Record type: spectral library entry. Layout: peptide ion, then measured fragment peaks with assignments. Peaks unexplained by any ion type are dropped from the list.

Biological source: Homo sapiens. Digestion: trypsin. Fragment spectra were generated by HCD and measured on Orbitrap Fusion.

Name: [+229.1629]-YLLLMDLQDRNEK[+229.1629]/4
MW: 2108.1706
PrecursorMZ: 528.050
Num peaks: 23
104.053 146 imm(M)
230.170 94 tag ion
247.075 47 int. MD
376.276 208 y1
388.235 129 y4^2+
393.233 157 b1
445.748 99 y5^2+
478.323 45 a2
501.265 52 y6-NH3^2+
505.316 46 y2
506.318 579 b2
509.778 280 y6^2+
566.320 522 y7^2+
591.407 54 a3
615.322 59 y8-NH3^2+
619.403 971 b3
623.833 999 y8^2+
680.348 46 y9-H2O^2+
680.845 61 y9-NH3^2+
689.354 913 y9^2+
732.487 479 b4
745.896 221 y10^2+
978.555 88 b6
Reliability: 0.99

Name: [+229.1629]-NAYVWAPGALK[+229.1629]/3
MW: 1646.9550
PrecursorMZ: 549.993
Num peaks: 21
136.076 69 imm(Y)
155.081 135 int. PG
159.092 430 imm(W)
226.119 180 int. APG
230.170 123 tag ion
344.213 41 b1
357.739 457 y5^2+
376.275 496 y1
415.250 190 b2
489.360 287 y2
560.397 191 y3
578.314 474 b3
617.418 592 y4
649.388 108 a4
677.382 999 b4
714.471 863 y5
785.510 48 y6
835.468 69 a5
863.462 375 b5
906.506 33 a6
934.499 314 b6
Reliability: 0.99

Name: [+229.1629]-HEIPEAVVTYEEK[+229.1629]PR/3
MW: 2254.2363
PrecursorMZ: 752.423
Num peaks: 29
175.119 192 y1
227.103 121 int. PE
230.170 673 tag ion
272.171 118 y2
298.139 307 int. PEA
315.218 117 y3^2+
367.228 221 b1
379.740 102 y4^2+
418.228 195 b5^2+
453.748 394 b6^2+
496.272 642 b2
503.282 159 b7^2+
576.317 163 y7^2+
609.356 999 b3
625.851 113 y8^2+
710.906 127 y10^2+
746.418 121 precursor-H2O^3+
758.472 182 y4
823.951 604 y12^2+
835.452 181 b5
880.493 203 y13^2+
887.515 202 y5
906.489 396 b6
945.014 187 y14^2+
1005.558 250 b7
1050.571 859 y6
1151.626 543 y7
1250.695 402 y8
1646.897 413 y12
Reliability: 0.99

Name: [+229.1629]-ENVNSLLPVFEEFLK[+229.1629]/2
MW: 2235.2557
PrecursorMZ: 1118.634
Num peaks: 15
230.170 318 tag ion
359.214 135 b1
376.275 385 y1
489.360 161 y2
572.324 211 b3
636.427 250 y3
773.397 207 b5
868.470 131 b6-H2O
886.482 494 b6
971.571 134 a7
999.565 835 b7
1041.578 218 y6
1237.703 999 y8
1350.781 173 y9
1550.897 152 y11
Reliability: 0.99

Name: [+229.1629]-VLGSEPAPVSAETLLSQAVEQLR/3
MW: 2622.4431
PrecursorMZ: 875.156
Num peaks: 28
169.134 112 int. PV-CO
175.119 140 y1
197.129 59 int. PV
266.150 129 int. PAP
284.160 72 int. PVS
288.119 50 int. SAE
371.156 55 int. GSEP
416.261 98 y3
484.239 98 int. PVSAE
545.304 135 y4
644.371 151 y5
715.417 611 b5
812.475 65 b6
843.467 155 y7
855.514 87 a7
865.499 63 b7-H2O
883.509 999 b7
930.500 576 y8
1043.584 405 y9
1051.635 57 a9
1079.628 261 b9
1156.668 129 y10
1166.660 93 b10
1257.715 126 y11
1366.750 53 b12
1386.752 79 y12
1457.792 57 y13
1544.830 74 y14
Reliability: 0.98